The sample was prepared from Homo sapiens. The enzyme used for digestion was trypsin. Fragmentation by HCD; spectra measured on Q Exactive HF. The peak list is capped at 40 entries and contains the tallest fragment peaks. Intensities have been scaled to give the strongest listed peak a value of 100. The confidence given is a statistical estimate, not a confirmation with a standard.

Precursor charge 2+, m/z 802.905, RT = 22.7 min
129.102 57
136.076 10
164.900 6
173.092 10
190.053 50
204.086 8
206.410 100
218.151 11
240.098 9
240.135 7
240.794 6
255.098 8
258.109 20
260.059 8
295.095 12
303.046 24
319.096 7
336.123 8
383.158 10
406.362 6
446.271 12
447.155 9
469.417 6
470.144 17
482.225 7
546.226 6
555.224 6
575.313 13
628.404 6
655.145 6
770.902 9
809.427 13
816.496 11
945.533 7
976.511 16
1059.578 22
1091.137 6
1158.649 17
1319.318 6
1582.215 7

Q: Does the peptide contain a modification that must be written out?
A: Modified: yes (acetylation on the N-terminus and oxidation on M1).

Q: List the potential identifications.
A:
1) [Acetyl]-M[Oxidation]EQVNELKEKGNK [99%]

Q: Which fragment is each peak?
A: 129.102 (y1-H2O), 190.053 (b1), 255.098 (b2-CH4SO), 319.096 (b2), 383.158 (b3-CH4SO), 446.271 (y4), 447.155 (b3), 482.225 (b4-CH4SO), 546.226 (b4), 575.313 (y5), 770.902 (parent-CH4SO^2+), 816.496 (y7), 945.533 (y8), 1059.578 (y9), 1158.649 (y10)

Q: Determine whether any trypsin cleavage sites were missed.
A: 2 in total, after K8 and K10.